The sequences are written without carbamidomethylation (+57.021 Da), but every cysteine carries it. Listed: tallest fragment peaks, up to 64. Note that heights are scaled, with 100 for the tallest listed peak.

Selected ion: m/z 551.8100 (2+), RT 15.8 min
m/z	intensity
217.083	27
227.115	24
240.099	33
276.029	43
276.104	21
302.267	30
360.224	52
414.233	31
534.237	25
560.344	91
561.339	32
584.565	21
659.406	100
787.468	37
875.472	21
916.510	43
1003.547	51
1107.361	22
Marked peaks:
| m/z | ion |
|---|---|
| 360.224 | y3 +NVK |
| 560.344 | y4 +K[Lactyl] |
| 659.406 | y5 +V |
| 787.468 | y6 +Q |
| 916.510 | y7 +E |
| 1003.547 | y8 +S |
| 217.083 | internal-SE |
| 414.233 | internal-VK[Lactyl]N |
Matches: {"VSEQVK[Lactyl]NVK": "likely"}
Neutral mass: 1101.605 Da

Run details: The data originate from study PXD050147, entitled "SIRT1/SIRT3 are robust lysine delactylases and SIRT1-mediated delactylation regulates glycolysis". Species of origin: Homo sapiens. HepG2 cell lysates were digested in solution with trypsin. Peptides were enriched with pan anti-Kla or pan anti-Kac antibody beads in NETN buffer, eluted with 0.1% TFA, and analysed label-free on a Q Exactive HF. Conditions of this sample: strain: HepG2; material: cells; health: hepatoblastoma; genotype: SIRT1 knockout; extract: lysine lactylation peptide enrichment (pan anti-Kla). Proteolysis: trypsin. Data were collected with HCD fragmentation on Q Exactive HF.